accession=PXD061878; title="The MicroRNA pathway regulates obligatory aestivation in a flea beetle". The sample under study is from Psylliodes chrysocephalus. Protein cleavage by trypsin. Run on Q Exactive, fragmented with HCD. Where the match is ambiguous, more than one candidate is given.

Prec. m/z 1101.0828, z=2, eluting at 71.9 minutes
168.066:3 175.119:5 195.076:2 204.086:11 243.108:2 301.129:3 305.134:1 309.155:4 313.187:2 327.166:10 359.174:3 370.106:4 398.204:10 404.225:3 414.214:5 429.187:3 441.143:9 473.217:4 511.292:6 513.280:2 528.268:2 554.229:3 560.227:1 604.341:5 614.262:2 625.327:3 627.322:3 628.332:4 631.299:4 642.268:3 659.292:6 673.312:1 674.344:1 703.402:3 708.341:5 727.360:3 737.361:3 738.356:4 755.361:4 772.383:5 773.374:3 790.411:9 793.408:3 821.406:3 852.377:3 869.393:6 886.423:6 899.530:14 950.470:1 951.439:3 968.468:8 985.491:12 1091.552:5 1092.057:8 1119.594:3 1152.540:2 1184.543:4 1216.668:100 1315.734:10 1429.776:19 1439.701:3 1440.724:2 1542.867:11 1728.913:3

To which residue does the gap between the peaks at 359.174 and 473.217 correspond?
Gap 114.043: asparagine (N), residue mass 114.043.

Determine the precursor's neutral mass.
With 1.00728 as the proton mass, (m/z − 1.00728) × 2 = 2200.151 Da.

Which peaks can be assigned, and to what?
175.119  y1+
404.225  y3+
604.341  y5+
703.402  y6+
899.530  y8+
1216.668  y11+
1315.734  y12+
1429.776  y13+
1542.867  y14+
359.174  b3+
473.217  b4+
659.292  b5+
772.383  b6+
886.423  b7+
985.491  b8+
642.268  b5-NH3+
755.361  b6-NH3+
869.393  b7-NH3+
968.468  b8-NH3+
631.299  a5+
243.108  int(QN)
301.129  int(NW)
414.214  int(NWL)
429.187  int(QNW)
513.280  int(WLNV)
560.227  int(MQNW)

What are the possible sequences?
VMQNWLNVPGYPVVTVTQR
Chance of being right: 0.99
Lower-ranked matches: none in contention